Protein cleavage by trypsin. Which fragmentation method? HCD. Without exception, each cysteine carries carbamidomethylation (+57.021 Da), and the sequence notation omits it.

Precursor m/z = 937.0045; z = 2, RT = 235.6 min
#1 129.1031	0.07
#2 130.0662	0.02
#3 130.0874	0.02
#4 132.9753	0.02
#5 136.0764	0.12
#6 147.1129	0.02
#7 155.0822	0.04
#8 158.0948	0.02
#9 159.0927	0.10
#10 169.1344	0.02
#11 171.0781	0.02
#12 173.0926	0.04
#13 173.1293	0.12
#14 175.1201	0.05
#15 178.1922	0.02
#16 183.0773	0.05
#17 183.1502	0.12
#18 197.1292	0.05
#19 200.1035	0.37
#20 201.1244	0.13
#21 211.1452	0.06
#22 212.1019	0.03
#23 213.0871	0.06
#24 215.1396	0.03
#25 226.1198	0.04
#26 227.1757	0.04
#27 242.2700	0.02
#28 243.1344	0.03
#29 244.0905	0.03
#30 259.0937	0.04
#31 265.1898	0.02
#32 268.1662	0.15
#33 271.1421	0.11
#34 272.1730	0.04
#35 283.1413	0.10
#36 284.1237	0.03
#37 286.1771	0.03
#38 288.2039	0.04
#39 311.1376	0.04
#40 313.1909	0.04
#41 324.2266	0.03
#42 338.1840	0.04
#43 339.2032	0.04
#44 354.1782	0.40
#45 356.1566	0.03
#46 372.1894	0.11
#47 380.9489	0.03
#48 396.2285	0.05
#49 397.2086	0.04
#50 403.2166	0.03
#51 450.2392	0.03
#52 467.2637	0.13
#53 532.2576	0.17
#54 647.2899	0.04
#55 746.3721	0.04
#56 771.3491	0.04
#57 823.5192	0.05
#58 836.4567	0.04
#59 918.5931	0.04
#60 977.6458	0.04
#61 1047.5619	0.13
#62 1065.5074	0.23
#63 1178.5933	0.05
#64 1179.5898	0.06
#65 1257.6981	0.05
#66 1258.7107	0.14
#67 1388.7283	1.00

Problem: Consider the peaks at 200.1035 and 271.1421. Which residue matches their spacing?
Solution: gap=71.0386; residue=alanine (A); residue mass=71.0371

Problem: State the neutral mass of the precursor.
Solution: 1871.994 Da, found by subtracting 1.00728 from the m/z and multiplying the difference by 2.

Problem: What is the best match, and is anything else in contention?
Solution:
  AQATIPLLGYVVDEMPR - firm

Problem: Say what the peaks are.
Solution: 136.08 -> imm Y; 155.08 -> internal AT-H2O; 158.09 -> y1-NH3; 173.09 -> internal AT; 175.12 -> y1; 183.08 -> b2-NH3; 183.15 -> internal IP-CO; 197.13 -> internal TI-H2O; 200.10 -> b2; 211.15 -> internal IP; 215.14 -> internal TI; 227.18 -> internal LL; 268.17 -> internal ATI-H2O; 271.14 -> b3; 272.17 -> y2; 286.18 -> internal ATI; 354.18 -> b4-H2O; 372.19 -> b4; 403.22 -> y3; 467.26 -> b5-H2O; 532.26 -> y4; 647.29 -> y5; 1065.51 -> y9; 1178.59 -> y10; 1179.59 -> y10 isotope; 1388.73 -> y12

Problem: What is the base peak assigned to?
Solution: Ion: y12. m/z: 1388.7283. Corresponds to the last 12 residues (PLLGYVVDEMPR), charge 1+.